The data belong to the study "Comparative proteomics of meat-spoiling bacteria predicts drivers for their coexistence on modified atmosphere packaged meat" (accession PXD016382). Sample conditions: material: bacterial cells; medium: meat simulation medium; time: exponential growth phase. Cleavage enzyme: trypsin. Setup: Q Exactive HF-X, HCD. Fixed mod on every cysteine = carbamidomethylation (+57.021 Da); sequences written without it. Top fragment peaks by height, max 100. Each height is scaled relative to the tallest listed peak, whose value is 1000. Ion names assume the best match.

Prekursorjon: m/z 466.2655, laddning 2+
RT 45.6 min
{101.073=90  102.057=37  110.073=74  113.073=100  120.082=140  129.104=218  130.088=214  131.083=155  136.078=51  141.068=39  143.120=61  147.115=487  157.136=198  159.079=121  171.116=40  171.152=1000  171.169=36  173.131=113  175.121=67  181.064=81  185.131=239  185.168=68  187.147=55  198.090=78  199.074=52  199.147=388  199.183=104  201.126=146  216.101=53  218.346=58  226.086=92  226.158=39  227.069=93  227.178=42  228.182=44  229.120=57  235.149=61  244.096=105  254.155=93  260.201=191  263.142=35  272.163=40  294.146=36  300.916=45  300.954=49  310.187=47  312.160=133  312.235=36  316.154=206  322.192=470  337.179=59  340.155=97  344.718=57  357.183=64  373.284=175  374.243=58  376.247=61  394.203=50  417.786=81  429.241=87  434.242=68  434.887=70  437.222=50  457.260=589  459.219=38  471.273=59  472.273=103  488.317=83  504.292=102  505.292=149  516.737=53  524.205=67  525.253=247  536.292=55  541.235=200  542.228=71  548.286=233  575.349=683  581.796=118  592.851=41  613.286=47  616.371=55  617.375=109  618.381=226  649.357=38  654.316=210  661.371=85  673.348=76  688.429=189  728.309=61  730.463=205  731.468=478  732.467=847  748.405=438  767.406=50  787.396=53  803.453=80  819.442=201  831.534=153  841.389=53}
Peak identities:
| m/z | ion |
|---|---|
| 575.349 | y5 |
| 457.260 | p-H2O 2+ |
| 147.115 | y1 |
| 129.104 | y1-H2O |
| 130.088 | y1-NH3 |
| 654.316 | b6-H2O |
| 316.154 | int. DIS |
| 541.235 | b5-H2O |
| 260.201 | y2 |
| 688.429 | y6 |
| 373.284 | y3 |
| 244.096 | b2 |
| 340.155 | b3-NH3 |
| 227.069 | b2-NH3 |
| 226.086 | b2-H2O |
| 101.073 | a1 |
| 429.241 | int. ISDL |
| 488.317 | y4 |
| 803.453 | y7 |
| 357.183 | b3 |
| 344.718 | y6 2+ |
| 216.101 | a2 |
| 767.406 | b7-H2O |
Candidates: {"QDISDLIK": "confident"}
Formula: C40H70N10O15
Mass error: +15.3 ppm
Source protein: Ribosomal-protein-alanine N-acetyltransferase (rimI, A0A5F0N5R9)
Position in protein: 52-59
Taxon: Carnobacterium divergens
Stretches of unproven order: none